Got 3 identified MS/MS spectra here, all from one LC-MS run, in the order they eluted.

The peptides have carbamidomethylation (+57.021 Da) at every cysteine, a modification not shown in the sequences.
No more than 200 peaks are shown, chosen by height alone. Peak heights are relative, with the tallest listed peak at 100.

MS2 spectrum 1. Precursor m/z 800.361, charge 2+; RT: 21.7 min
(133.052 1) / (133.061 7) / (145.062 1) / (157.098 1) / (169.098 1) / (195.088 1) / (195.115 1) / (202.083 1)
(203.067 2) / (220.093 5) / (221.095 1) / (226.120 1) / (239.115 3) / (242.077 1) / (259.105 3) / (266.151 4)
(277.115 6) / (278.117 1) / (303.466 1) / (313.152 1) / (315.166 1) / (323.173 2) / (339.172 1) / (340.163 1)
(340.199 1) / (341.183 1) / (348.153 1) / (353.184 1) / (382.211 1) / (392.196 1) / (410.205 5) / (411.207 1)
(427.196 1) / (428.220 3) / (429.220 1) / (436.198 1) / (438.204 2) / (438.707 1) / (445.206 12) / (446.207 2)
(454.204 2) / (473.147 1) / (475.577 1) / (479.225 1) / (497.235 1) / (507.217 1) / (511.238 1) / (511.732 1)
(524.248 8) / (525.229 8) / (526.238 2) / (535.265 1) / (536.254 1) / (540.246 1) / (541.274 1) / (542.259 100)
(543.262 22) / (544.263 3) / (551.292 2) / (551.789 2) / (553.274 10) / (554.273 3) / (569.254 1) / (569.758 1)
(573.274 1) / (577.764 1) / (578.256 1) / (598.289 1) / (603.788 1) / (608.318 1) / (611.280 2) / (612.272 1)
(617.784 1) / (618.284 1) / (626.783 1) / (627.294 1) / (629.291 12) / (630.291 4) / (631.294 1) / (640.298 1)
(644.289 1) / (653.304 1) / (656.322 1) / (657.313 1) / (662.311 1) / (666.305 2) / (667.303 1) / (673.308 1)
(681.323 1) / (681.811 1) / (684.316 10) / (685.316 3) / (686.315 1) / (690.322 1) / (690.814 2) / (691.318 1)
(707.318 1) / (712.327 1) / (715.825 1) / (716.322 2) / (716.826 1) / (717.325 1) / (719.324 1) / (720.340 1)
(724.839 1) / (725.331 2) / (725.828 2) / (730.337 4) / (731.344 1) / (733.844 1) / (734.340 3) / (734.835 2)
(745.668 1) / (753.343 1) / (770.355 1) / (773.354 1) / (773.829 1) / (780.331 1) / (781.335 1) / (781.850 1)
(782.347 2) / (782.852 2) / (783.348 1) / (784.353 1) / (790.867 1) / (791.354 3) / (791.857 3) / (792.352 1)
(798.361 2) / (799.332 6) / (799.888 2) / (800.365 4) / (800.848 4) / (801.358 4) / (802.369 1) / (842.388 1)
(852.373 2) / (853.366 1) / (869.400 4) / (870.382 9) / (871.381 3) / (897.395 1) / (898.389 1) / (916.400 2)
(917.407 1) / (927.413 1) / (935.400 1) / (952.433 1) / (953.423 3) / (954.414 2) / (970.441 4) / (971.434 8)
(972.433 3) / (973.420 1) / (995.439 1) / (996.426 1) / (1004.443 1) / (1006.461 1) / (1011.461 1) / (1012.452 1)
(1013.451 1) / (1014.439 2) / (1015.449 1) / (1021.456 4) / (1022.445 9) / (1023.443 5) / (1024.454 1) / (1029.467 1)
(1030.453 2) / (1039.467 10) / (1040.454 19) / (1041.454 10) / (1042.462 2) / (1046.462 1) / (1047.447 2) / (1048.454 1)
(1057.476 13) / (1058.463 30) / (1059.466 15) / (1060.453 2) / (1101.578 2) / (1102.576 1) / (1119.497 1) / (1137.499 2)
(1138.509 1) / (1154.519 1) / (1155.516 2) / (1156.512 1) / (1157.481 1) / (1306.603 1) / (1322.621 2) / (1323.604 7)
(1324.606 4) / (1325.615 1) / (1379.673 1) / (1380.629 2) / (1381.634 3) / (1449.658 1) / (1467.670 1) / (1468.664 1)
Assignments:
y1 133.061
y2 220.093
y3 277.115
y4 348.153
y5 445.206
y6 542.259
y7 629.291
y8 730.337
y10 916.400
y11 1047.447
b2 239.115
b3 340.163
b4 454.204
b5 553.274
b6 684.316
b8 870.382
b9 971.434
b10 1058.463
b11 1155.516
b11^2+ 578.256
b12^2+ 626.783
b13 1323.604
b13^2+ 662.311
b14 1380.629
b14^2+ 690.814
b15 1467.670
b15^2+ 734.340
y2-H2O 202.083
y2-NH3 203.067
y3-H2O 259.105
y5-H2O 427.196
y6-H2O 524.248
y6-NH3 525.229
y7-H2O 611.280
y7-NH3 612.272
y8-H2O 712.327
b4-H2O 436.198
b5-H2O 535.265
b5-NH3 536.254
b6-H2O 666.305
b7-H2O 781.335
b8-H2O 852.373
b9-H2O 953.423
b10-H2O 1040.454
b11-H2O 1137.499
b11-H2O^2+ 569.254
b12-H2O^2+ 617.784
b13-H2O^2+ 653.304
b14-H2O^2+ 681.811
b15-H2O 1449.658
b15-H2O^2+ 725.331
a6 656.322
a8 842.388
p-H2O^2+ 791.354
p^2+ 800.365
GS internal 145.062
PA internal 169.098
PP internal 195.115
PAG internal 226.120
PPA internal 266.151
PAGS internal 313.152
TNV internal 315.166
PPAG internal 323.173
SPPA internal 353.184
PPAGS internal 410.205
TNVM internal 446.207
y2 M+1 221.095
y3 M+1 278.117
PPAGS internal M+1 411.207
y6 M+1 543.262
y6 M+2 544.263
b5 M+1 554.273
b11-H2O^2+ M+1 569.758
y7 M+1 630.291
y7 M+2 631.294
b6-H2O M+1 667.303
b6 M+1 685.316
b6 M+2 686.315
b14^2+ M+1 691.318
b15-H2O^2+ M+1 725.828
y8 M+1 731.344
b15^2+ M+1 734.835
p-H2O^2+ M+1 791.857
p-H2O^2+ M+2 792.352
b8 M+1 871.381
y10 M+1 917.407
b9 M+1 972.433
b10-H2O M+1 1041.454
b10-H2O M+2 1042.462
y11 M+1 1048.454
b10 M+1 1059.466
b11-H2O M+1 1138.509
b11 M+1 1156.512
b13 M+1 1324.606
b13 M+2 1325.615
b14 M+1 1381.634
b15 M+1 1468.664
Peptide call: THTNVMN[Deamidated]ATSPPAGSN
ID confidence: high, 99%

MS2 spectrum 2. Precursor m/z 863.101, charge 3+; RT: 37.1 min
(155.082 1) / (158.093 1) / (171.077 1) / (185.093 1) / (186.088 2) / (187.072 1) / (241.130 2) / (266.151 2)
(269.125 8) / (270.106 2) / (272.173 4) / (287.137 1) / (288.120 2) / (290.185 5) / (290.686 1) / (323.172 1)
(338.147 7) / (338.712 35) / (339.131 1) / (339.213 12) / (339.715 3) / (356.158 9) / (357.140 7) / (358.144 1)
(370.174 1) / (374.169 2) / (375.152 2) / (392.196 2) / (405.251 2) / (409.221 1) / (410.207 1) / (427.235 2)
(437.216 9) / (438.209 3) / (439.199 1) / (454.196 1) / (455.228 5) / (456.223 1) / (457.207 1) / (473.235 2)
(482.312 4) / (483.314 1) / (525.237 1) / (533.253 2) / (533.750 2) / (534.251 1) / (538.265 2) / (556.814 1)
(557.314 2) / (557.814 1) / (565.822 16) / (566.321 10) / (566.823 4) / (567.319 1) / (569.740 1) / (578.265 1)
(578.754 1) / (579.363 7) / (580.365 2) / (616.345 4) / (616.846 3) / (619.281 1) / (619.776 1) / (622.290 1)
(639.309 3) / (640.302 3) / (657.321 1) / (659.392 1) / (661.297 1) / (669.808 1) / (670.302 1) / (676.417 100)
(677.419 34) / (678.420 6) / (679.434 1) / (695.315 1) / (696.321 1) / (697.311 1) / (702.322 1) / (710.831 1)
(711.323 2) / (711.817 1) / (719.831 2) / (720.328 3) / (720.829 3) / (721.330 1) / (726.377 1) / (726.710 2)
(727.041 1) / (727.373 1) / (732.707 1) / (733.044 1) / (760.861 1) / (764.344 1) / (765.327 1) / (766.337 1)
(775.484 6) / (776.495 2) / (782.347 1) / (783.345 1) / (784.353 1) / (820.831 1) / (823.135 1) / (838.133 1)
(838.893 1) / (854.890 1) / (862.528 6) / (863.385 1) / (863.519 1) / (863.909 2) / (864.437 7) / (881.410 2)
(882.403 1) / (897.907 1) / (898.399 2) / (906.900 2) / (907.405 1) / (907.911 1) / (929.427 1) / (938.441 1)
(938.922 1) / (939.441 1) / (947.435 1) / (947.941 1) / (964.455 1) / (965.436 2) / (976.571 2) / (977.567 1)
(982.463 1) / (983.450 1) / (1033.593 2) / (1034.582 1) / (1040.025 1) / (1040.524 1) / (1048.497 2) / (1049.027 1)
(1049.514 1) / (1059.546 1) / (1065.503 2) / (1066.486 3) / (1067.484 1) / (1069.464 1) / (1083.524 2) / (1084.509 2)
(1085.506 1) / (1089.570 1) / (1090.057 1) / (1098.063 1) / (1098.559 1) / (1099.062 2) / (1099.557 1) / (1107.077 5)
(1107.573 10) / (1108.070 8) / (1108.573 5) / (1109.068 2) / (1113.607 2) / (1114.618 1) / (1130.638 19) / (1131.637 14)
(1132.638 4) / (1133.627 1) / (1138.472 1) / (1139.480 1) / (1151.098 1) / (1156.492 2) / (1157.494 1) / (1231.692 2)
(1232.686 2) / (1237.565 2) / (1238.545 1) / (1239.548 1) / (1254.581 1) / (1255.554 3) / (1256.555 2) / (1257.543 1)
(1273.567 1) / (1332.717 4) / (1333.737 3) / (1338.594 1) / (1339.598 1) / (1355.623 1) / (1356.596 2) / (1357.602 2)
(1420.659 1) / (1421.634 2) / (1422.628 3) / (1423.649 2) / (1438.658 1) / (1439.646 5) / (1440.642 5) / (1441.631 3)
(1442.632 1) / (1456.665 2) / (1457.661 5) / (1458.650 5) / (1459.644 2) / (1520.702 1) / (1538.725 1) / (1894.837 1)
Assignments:
y2 272.173
y4 482.312
y5 579.363
y5^2+ 290.185
y6 676.417
y6^2+ 338.712
y7 775.484
y9 976.571
y10 1033.593
y11 1130.638
y11^2+ 565.822
y12 1231.692
y12^2+ 616.345
y13 1332.717
y23^2+ 1107.573
y24^2+ 1151.098
b2 186.088
b3 287.137
b4 374.169
b7 639.309
b10 898.399
b12 1069.464
b13 1156.492
b14 1255.554
b15 1356.596
b16 1457.661
y6-NH3 659.392
y11-NH3 1113.607
y11-H2O^2+ 556.814
y11-NH3^2+ 557.314
y23-H2O^2+ 1098.559
y23-NH3^2+ 1099.062
b3-H2O 269.125
b3-NH3 270.106
b4-H2O 356.158
b4-NH3 357.140
b5-NH3 454.196
b7-NH3 622.290
b13-H2O 1138.472
b14-H2O 1237.565
b14-NH3 1238.545
b15-H2O 1338.594
b16-H2O 1439.646
b16-NH3 1440.642
b21-NH3 1894.837
a2 158.093
PG internal 155.082
SP internal 185.093
PPA internal 266.151
PPAG internal 323.172
TPGN internal 370.174
PPPL internal 405.251
PPAGS internal 410.207
PGNSV internal 455.228
y5^2+ M+1 290.686
y6^2+ M+1 339.213
y6^2+ M+2 339.715
b4-NH3 M+1 358.144
y4 M+1 483.314
y11-NH3^2+ M+1 557.814
y11^2+ M+1 566.321
y11^2+ M+2 566.823
y5 M+1 580.365
y12^2+ M+1 616.846
y6 M+1 677.419
y6 M+2 678.420
y9 M+1 977.567
y23-NH3^2+ M+1 1099.557
y23^2+ M+1 1108.070
y23^2+ M+2 1108.573
y23^2+ M+3 1109.068
y11-NH3 M+1 1114.618
y11 M+1 1131.637
y11 M+2 1132.638
b13-H2O M+1 1139.480
b13 M+1 1157.494
y12 M+1 1232.686
b14-NH3 M+1 1239.548
b14 M+1 1256.555
b15-H2O M+1 1339.598
b15 M+1 1357.602
Peptide call: NATSPPAGSN[Deamidated]GNSVTTPGNSVPPPLPR
ID confidence: fairly high, 95%

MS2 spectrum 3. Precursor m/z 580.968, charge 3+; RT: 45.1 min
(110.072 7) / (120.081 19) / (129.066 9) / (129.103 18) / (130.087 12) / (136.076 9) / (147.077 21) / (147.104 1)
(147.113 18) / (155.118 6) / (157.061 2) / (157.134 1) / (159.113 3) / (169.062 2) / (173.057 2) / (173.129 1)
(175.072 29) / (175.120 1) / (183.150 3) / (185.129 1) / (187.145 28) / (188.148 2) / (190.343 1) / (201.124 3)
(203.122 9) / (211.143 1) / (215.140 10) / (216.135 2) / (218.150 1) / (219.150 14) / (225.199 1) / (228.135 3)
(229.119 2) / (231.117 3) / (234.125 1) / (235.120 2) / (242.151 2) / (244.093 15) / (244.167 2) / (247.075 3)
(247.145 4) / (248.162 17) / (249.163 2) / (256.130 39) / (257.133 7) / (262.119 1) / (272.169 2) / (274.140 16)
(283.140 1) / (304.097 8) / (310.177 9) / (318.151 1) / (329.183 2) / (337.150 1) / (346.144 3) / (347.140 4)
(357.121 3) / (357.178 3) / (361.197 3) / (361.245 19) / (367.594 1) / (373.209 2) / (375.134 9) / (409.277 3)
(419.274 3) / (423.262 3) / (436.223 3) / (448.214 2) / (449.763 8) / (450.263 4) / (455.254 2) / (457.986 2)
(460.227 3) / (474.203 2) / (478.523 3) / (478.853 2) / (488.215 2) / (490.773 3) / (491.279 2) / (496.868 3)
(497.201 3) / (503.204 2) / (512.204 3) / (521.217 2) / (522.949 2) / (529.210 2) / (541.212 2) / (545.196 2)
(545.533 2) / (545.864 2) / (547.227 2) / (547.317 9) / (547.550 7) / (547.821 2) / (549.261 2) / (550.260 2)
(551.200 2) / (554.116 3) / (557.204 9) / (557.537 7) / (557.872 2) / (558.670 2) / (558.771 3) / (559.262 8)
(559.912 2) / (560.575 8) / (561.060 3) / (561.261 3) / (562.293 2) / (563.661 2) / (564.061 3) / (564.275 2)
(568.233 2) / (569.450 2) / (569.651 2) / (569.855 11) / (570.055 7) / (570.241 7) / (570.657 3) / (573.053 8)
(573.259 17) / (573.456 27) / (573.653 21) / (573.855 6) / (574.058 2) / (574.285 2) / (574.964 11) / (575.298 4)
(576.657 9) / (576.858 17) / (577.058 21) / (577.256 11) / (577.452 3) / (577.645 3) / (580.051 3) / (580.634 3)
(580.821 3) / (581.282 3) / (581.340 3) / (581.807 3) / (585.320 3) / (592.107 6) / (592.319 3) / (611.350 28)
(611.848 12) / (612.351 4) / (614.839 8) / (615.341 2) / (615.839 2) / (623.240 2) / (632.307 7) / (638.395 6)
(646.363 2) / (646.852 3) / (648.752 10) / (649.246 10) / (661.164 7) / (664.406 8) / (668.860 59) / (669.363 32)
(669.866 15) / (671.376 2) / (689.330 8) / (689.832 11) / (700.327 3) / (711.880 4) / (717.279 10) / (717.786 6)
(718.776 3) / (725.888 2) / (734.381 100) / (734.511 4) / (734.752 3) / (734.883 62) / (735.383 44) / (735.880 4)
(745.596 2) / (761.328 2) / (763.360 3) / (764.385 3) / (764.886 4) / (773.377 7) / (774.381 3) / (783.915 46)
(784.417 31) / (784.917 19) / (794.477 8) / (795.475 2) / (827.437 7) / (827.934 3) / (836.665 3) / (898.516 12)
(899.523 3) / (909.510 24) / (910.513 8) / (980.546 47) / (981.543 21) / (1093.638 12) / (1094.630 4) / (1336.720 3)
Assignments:
y9 909.510
y9^2+ 455.254
y10 980.546
y10^2+ 490.773
y11 1093.638
y11^2+ 547.317
y13^2+ 611.350
y14 1336.720
y14^2+ 668.860
y15^2+ 734.381
y16^2+ 783.915
y16^3+ 522.949
y17^2+ 827.437
b2 175.072
b3 274.140
y2-H2O 215.140
b2-H2O 157.061
b3-H2O 256.130
a2 147.077
p-H2O^3+ 574.964
GA internal 129.066
AI-CO internal 157.134
DG internal 173.057
AI internal 185.129
VM-CO internal 203.122
SK internal 216.135
VM internal 231.117
GAI internal 242.151
DGA internal 244.093
MD internal 247.075
MDG internal 304.097
SVM internal 318.151
IASG internal 329.183
VMD internal 346.144
DGAI internal 357.178
MDGA internal 375.134
F immonium 120.081
b3-H2O M+1 257.133
y10^2+ M+1 491.279
y11^2+ M+1 547.821
p-H2O^3+ M+1 575.298
y13^2+ M+1 611.848
y13^2+ M+2 612.351
y14^2+ M+1 669.363
y14^2+ M+2 669.866
y15^2+ M+1 734.883
y15^2+ M+2 735.383
y15^2+ M+3 735.880
y16^2+ M+1 784.417
y16^2+ M+2 784.917
y17^2+ M+1 827.934
y9 M+1 910.513
y10 M+1 981.543
Peptide call: SSVMDGAIASGVSKFATL
ID confidence: fairly high, 90%

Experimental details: organism=Homo sapiens. Fragmentation mode: HCD.